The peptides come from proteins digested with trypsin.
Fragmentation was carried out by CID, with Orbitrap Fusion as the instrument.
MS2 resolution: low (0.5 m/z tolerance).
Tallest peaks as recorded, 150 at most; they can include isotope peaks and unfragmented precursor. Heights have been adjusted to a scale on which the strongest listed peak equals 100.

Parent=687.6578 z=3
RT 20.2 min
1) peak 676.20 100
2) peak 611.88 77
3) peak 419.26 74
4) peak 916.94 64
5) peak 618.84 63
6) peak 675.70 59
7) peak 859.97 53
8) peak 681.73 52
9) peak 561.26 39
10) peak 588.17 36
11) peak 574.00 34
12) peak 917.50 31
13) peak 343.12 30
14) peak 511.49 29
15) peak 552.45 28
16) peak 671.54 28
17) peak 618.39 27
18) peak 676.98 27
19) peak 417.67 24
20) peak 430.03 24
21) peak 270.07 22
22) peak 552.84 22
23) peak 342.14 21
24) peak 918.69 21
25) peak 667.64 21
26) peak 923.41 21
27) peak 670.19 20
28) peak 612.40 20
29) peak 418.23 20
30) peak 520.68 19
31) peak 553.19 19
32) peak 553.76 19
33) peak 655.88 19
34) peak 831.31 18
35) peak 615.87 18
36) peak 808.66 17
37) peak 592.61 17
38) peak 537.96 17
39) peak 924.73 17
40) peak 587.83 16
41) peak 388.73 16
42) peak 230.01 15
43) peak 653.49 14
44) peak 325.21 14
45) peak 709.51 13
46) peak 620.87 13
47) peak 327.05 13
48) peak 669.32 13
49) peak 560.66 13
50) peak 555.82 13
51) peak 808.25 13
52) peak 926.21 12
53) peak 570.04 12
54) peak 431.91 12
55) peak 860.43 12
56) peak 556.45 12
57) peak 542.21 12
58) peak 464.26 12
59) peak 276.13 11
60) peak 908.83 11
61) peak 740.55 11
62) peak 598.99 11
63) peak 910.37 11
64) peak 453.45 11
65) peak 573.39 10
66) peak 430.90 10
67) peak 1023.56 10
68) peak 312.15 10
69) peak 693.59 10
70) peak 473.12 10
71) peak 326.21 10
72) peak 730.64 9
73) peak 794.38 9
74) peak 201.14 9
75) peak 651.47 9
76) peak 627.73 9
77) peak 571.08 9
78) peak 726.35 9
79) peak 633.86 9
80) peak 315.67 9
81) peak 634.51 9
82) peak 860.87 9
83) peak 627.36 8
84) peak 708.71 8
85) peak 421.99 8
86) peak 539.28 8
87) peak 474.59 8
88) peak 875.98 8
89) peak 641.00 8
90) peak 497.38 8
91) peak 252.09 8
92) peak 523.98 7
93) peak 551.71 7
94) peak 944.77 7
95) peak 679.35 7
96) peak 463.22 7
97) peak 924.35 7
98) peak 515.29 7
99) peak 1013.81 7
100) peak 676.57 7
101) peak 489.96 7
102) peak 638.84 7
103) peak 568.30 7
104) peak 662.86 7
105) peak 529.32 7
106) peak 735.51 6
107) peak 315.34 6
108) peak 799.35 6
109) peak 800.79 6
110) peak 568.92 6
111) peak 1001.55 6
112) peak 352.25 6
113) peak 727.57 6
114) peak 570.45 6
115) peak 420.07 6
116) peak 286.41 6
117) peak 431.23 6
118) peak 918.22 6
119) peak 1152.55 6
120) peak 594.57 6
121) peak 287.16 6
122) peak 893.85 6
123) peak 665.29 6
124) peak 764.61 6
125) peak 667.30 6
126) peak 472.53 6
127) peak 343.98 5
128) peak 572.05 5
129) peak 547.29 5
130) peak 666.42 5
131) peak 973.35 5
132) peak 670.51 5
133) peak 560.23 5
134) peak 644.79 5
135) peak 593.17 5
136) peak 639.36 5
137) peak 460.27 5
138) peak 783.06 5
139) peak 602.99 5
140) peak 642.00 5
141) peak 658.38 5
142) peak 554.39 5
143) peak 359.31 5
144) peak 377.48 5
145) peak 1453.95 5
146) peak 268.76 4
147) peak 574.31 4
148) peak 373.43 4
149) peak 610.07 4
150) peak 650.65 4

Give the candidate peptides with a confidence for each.
EVNGGSTHKEVDDTQSTTR
Probability correct: 99%
Lower-ranked matches: nothing close

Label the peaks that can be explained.
201.14 [a2], 276.13 [y2], 325.21 [b3-H2O], 343.12 [b3], 464.26 [y4], 473.12 [y12^3], 561.26 [b11-H2O^2 or b11-NH3^2], 570.04 [b11^2], 574.00 [y16^3], 611.88 [y17^3], 627.36 [b12^2 or b7-H2O], 681.73 [parent-H2O^3], 708.71 [y12^2], 735.51 [b14^2], 799.35 [b15^2], 808.25 [y7], 831.31 [y15^2], 859.97 [y16^2], 910.37 [b9], 916.94 [y17^2], 923.41 [y8], 924.35 [y8 13C]

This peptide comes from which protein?
K Homology domain-containing protein (AXX17_At1g34350, A0A178WA37), residues 216 to 234 (other genes whose proteins hold it: 3).

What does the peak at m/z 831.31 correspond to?
The signal at m/z 831.31 is annotated y15^2: the last 15 residues (GSTHKEVDDTQSTTR), charge 2+.

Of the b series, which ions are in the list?
b3, b9, b11, b14 and b15.